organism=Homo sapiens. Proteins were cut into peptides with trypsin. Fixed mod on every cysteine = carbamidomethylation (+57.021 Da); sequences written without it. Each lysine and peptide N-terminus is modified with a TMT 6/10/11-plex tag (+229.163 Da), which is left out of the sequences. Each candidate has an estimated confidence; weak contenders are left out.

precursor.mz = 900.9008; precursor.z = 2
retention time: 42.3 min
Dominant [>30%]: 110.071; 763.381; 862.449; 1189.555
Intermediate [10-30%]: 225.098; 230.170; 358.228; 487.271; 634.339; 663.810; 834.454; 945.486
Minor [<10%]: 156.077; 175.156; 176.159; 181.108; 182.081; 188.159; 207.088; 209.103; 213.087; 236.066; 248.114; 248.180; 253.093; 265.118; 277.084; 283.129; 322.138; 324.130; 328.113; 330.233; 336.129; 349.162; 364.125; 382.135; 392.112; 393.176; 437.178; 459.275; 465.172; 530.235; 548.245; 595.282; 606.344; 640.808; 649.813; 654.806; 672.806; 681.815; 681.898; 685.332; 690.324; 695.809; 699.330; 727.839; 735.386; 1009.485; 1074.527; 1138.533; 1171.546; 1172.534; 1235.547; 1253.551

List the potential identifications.
QEFEVM[Oxidation]EDHAGTY (99%)

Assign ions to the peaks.
- 110.071: imm(H)
- 181.108: internal-HA-CO
- 182.081: y1
- 209.103: internal-HA
- 225.098: internal-DH-CO
- 230.170: tag ion
- 253.093: internal-DH
- 265.118: y2-H2O
- 277.084: internal-M[Oxidation]E
- 283.129: y2
- 322.138: y3-H2O
- 324.130: internal-DHA
- 330.233: a1
- 358.228: b1
- 364.125: internal-EDH-H2O
- 382.135: internal-EDH
- 392.112: internal-M[Oxidation]ED
- 393.176: y4-H2O
- 459.275: a2
- 487.271: b2
- 530.235: y5-H2O
- 548.245: y5
- 606.344: a3
- 634.339: b3
- 695.809: b9 2+
- 735.386: a4
- 763.381: b4
- 834.454: a5
- 862.449: b5
- 945.486: b6-CH4SO
- 1009.485: b6
- 1074.527: b7-CH4SO
- 1138.533: b7
- 1189.555: b8-CH4SO
- 1235.547: b8-H2O
- 1253.551: b8

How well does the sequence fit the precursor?
Theoretical m/z 900.9010; mass error -0.3 ppm.

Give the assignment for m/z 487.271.
The signal at m/z 487.271 is annotated b2: the first 2 residues (QE), charge 1+.

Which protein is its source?
Microtubule-associated protein tau (MAPT, P10636), residues 6 to 18.